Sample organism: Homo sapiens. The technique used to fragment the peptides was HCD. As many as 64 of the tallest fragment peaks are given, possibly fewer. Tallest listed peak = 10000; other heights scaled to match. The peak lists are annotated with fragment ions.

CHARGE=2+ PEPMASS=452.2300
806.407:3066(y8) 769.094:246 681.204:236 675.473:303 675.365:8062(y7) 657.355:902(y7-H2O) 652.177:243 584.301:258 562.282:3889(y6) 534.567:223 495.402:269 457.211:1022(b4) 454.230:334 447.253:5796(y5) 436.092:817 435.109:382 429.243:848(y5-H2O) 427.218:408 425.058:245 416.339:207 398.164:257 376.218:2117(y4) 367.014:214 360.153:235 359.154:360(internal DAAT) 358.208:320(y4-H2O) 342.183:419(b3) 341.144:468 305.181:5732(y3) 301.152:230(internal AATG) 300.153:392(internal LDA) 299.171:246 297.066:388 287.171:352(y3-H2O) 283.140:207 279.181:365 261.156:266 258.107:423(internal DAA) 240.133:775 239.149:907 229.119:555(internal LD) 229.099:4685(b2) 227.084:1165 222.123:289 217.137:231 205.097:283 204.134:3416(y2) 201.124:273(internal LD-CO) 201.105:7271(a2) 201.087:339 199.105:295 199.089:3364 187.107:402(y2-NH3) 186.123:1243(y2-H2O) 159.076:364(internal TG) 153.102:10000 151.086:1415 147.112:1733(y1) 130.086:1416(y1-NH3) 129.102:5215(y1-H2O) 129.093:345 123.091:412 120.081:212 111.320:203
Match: PMLDAATGK, probability 0.90
Modifications: none
Monoisotopic mass: 902.4532 Da
Error: -8.5 ppm
Bonds covered: 8 of 8
Neutral mass: 902.445 Da
Stretches of unproven order: none